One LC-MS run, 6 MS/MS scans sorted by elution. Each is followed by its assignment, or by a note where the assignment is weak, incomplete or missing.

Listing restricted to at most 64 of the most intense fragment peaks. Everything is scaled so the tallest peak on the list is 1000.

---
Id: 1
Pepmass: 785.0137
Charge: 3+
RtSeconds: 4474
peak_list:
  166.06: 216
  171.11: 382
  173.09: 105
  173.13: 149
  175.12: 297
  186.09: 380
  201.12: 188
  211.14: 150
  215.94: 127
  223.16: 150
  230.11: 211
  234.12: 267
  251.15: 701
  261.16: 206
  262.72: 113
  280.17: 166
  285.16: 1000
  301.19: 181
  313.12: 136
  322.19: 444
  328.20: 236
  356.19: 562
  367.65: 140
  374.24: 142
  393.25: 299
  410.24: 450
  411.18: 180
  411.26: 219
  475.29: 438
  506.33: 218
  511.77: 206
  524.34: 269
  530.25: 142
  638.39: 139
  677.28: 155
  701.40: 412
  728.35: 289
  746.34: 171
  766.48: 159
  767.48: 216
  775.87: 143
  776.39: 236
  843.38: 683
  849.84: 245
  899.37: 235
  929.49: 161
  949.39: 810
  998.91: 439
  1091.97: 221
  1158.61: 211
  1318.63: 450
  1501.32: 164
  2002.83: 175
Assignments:
175.12 → y1
530.25 → y4
746.34 → y6
843.38 → y7
677.28 → y11^2
949.39 → y16^2
998.91 → y17^2
171.11 → b2
285.16 → b3
356.19 → b4
328.20 → a4
Suggested sequence: GLNAVTVDNDHDEEPSESHMR via the M+1 peak
Match confidence: 90%
Modified residues: none

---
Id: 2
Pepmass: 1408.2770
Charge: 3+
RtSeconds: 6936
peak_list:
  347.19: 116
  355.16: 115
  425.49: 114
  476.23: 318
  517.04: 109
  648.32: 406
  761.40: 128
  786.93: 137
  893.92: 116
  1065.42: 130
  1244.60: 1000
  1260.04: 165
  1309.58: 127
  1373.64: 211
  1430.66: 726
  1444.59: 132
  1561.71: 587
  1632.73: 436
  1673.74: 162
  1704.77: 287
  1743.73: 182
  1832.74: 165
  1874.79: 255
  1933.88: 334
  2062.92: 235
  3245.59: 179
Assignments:
347.19 → y3
476.23 → y4
648.32 → y6
761.40 → y7
1244.60 → y11
1373.64 → y12
1430.66 → y13
1561.71 → y14
1632.73 → y15
1933.88 → y18
2062.92 → y19
1743.73 → b17
1874.79 → b18
1260.04 → b24^2
Suggested sequence: GEPEPEAAKGEM(ox)ETEAAMGEVETEAAMGEPEQEITAEEAK via the M+1 peak
Match confidence: 85%
Also possible: GEPEPEAAKGEMETEAAM(ox)GEVETEAAMGEPEQEITAEEAK via the M+1 peak (5%)
Modified residues: oxidation on M12

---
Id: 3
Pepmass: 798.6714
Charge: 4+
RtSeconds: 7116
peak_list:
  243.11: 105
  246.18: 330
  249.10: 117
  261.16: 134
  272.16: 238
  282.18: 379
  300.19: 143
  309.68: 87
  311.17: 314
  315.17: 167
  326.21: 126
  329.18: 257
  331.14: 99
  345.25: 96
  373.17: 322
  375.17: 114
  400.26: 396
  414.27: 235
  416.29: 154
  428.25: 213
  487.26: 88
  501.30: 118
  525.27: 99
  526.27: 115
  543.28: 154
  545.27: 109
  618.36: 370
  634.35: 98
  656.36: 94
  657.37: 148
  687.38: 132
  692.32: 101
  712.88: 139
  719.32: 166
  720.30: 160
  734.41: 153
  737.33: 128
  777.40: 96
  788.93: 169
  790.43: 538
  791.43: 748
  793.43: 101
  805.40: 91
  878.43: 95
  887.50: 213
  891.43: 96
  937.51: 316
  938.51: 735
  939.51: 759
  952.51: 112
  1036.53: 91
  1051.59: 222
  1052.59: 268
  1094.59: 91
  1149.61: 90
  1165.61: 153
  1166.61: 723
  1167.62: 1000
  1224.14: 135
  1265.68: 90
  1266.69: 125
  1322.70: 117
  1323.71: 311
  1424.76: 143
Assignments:
246.18 → y2
414.27 → y4
501.30 → y5
687.38 → y6
887.50 → y8
1224.14 → y23^2
300.19 → b3
1166.61 → y22-H2O^2
282.18 → b3-H2O
Suggested sequence: LSVMAQNPYNAVIHLGHSNGTVSLWSPAVK via the M+1 peak
Match confidence: 45%
Also possible: LSVMAQNPYNAVIHLGHSN(deam)GTVSLWSPAVK (10%)

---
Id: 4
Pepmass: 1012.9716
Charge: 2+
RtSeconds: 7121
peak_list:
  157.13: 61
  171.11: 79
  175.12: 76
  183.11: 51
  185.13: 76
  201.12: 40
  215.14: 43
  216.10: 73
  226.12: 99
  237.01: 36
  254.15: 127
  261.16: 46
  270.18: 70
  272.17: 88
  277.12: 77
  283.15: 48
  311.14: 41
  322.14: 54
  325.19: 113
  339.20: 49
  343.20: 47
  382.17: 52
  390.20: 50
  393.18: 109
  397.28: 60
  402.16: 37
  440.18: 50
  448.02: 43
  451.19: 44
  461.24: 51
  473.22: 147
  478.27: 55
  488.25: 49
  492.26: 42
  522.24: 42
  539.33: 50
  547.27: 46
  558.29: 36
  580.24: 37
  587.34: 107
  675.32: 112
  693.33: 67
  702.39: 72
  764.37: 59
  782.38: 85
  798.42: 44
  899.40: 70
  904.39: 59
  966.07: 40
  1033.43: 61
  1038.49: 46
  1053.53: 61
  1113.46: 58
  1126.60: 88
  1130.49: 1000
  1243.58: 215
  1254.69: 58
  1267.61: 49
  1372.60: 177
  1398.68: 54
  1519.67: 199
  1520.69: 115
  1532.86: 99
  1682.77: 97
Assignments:
175.12 → y1
272.17 → y2
547.27 → y4
675.32 → y5
904.39 → y7
1033.43 → y8
1130.49 → y9
1243.58 → y10
1372.60 → y11
1519.67 → y12
1682.77 → y13
185.13 → b2
343.20 → b4
782.38 → b7
473.22 → y3-NH3
1113.46 → y9-NH3
254.15 → b3-H2O
325.19 → b4-H2O
488.25 → b5-H2O
764.37 → b7-H2O
157.13 → a2
183.11 → int(LS-H2O)
201.12 → int(LS)
277.12 → int(FE)
283.15 → int(YF-CO)
311.14 → int(YF)
322.14 → int(SAY)
382.17 → int(AYF)
390.20 → int(FEL)
440.18 → int(YFE)
Suggested sequence: ALSAYFELPENDQGW(diox)PR
Match confidence: 90%
Modified residues: dioxidation on W15; Precursor mass error: +0.5 ppm

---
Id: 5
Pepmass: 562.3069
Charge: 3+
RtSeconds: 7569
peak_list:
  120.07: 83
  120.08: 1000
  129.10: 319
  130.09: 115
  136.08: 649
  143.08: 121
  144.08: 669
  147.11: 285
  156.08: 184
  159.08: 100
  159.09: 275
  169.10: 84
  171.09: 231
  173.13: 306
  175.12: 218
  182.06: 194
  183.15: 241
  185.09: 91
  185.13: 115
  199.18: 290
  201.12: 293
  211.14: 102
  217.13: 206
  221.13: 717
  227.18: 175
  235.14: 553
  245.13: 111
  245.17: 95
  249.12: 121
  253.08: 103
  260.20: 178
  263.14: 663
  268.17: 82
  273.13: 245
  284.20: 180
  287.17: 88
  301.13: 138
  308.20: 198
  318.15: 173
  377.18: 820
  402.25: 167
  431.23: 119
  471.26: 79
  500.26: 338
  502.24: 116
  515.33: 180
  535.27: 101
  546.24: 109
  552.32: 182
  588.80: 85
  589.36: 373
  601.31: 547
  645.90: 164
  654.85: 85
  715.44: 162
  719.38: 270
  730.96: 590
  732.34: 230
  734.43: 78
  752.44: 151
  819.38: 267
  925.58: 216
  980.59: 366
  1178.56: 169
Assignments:
175.12 → y1
500.26 → y5
601.31 → y6
732.34 → y7
819.38 → y8
588.80 → y11^2
201.12 → b2
752.44 → b7
734.43 → b7-H2O
173.13 → a2
308.20 → int(PPL)
552.32 → int(PPLPF)
120.08 → immonium F
Suggested sequence: ISPPLPFLSMTGNGPR via the M+1 peak
Match confidence: 99%
Modified residues: none

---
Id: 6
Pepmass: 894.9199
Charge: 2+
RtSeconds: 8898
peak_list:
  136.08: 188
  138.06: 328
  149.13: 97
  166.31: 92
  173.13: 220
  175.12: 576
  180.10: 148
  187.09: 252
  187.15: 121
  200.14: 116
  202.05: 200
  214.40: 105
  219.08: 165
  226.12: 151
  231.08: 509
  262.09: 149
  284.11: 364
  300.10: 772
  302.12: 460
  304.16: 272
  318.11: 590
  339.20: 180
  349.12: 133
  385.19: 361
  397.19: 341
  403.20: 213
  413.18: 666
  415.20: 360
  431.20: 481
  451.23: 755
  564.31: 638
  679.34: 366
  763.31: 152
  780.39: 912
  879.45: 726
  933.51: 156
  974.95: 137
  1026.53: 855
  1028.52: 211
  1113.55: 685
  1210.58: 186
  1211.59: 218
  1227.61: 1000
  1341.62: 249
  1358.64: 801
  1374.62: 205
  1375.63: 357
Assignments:
175.12 → y1
304.16 → y2
451.23 → y3
564.31 → y4
679.34 → y5
780.39 → y6
879.45 → y7
1026.53 → y8
1113.55 → y9
1227.61 → y10
1358.64 → y11
231.08 → b2
318.11 → b3
431.20 → b4
763.31 → b7
1210.58 → y10-NH3
1341.62 → y11-NH3
300.10 → b3-H2O
413.18 → b4-H2O
403.20 → a4
219.08 → int(MS)
1211.59 → y10-NH3 isotope
Suggested sequence: (fo)-AMSIMNSFVTDIFER
Match confidence: 90%
Modified residues: formylation on the N-terminus; Precursor mass error: +1.7 ppm

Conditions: The sample analysed here came from Mus musculus. Proteins were digested with trypsin. Setup: Q Exactive Plus, HCD.